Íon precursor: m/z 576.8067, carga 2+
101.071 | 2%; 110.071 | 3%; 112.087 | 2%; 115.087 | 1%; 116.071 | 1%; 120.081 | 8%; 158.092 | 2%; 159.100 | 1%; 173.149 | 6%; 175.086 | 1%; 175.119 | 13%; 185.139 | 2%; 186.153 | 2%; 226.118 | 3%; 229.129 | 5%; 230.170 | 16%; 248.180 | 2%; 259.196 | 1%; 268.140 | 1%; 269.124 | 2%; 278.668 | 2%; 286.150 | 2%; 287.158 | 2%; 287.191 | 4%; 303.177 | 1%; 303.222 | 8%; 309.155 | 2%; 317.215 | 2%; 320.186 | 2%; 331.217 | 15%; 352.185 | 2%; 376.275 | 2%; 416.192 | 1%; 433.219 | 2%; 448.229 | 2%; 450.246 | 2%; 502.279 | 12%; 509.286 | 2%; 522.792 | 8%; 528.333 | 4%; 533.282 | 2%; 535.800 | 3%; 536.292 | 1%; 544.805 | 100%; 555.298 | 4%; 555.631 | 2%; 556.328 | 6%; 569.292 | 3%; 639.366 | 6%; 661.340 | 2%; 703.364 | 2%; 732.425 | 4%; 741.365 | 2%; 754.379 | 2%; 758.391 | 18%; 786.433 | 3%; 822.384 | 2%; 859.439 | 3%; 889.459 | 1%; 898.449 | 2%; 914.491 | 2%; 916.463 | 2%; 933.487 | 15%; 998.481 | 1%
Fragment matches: 544.805 -> precursor-CH4SO^2+ | 758.391 -> y6-CH4SO | 230.170 -> intact tag | 331.217 -> b1 | 175.119 -> y1 | 120.081 -> imm(F) | 303.222 -> a1 | 556.328 -> b3 | 639.366 -> b4-CH4SO | 528.333 -> a3 | 786.433 -> b5-CH4SO | 286.150 -> y2-NH3 | 158.092 -> y1-NH3 | 101.071 -> imm(Q) | 703.364 -> b4 | 914.491 -> b6-CH4SO | 112.087 -> imm(R-NH3) | 450.246 -> y3 | 822.384 -> y6 | 661.340 -> y5-CH4SO | 533.282 -> y4-CH4SO | 433.219 -> y3-NH3 | 303.177 -> y2
ID: [TMT6plex]-TPQM[Oxidation]FQR
Probability: 0.98
Next best: none in contention
Modifications: a TMT 6/10/11-plex tag on the N-terminus and oxidation on M4
Calculated monoisotopic mass: 1151.5960 Da
Precursor error: +2.5 ppm
Source protein: Inner membrane complex protein 1g, putative (PF3D7_0525800, Q8I3K7)
Location: 287-293
Protein's organism: Plasmodium falciparum
Precursor neutral mass: 1151.599 Da
Residues whose order the peaks leave open: P2-Q3

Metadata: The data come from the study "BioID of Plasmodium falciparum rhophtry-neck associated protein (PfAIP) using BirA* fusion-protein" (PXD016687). Source species: Plasmodium falciparum. The study characterises the rhoptry protein ARO and its interacting protein AIP in Plasmodium falciparum and their role in red blood cell invasion. Proximity biotinylation (DiQ-BioID) was used: parasites expressing PfAIP-2xFKBP-GFP and a mCherry-FRB-BirA* ligase were split into rapalog-treated and untreated cultures, biotinylated proteins were enriched and compared by TMT labelling. Conditions of this sample: material: schizont-infected erythrocytes; genotype: PfAIP-2xFKBP-GFP with mCherry-FRB-BirA* ligase; extract: streptavidin enrichment of biotinylated proteins; method: TMT labelling, nanoLC-MS/MS Q Exactive Plus, positive DDA; mixed samples: rapalog-treated and untreated. The enzyme used for digestion was trypsin.